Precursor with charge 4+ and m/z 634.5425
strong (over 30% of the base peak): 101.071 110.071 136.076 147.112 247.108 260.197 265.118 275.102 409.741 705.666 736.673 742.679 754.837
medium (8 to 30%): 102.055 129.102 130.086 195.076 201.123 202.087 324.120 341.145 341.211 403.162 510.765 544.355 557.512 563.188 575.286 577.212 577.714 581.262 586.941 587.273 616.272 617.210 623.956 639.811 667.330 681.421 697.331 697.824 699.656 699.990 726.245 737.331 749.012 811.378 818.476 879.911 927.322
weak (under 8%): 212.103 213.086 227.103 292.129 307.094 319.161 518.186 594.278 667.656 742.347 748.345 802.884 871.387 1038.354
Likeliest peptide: EYQDLQHLDN(+0.98)EESDHHQLRK
Assignment confidence: confident, 99%
Formula: C106H159N33O40 | Theoretical neutral mass: 2534.1422 Da | Bonds covered: 14 of 19 | Protein: Asialoglycoprotein receptor 1 (ASGR1, P07306) | Position in protein: 4-23 | Organism: Homo sapiens | Observed mass: 2534.141 Da | Order not shown by the fragments: E1-Y2, L5-Q6, S13-D14, Q17-R19
Labelled peaks:
y1: 147.11
y4: 544.36
y5: 681.42
y5^2: 341.21
y6: 818.48
y6^2: 409.74
y8^2: 510.77
y9^2: 575.29
y10^2: 639.81
y11^2: 697.33
y12^2: 754.84
y13^2: 811.38
y14^2: 879.91
y14^3: 586.94
y16^3: 667.33
y17^3: 705.67
y18^3: 748.35
y1-18: 129.10
y1-17: 130.09
y14-17^2: 871.39
b2-18: 275.10
b3-18: 403.16
b4-18: 518.19
a1: 102.06
a2: 265.12
int. YQ: 292.13
immonium Q: 101.07
immonium H: 110.07
immonium Y: 136.08
y14^3 13C: 587.27

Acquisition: The sample analysed here came from Homo sapiens. Experimental condition: method: Q Exactive, LC-MS/MS. Peptides were generated by digestion with trypsin. Which fragmentation method? HCD.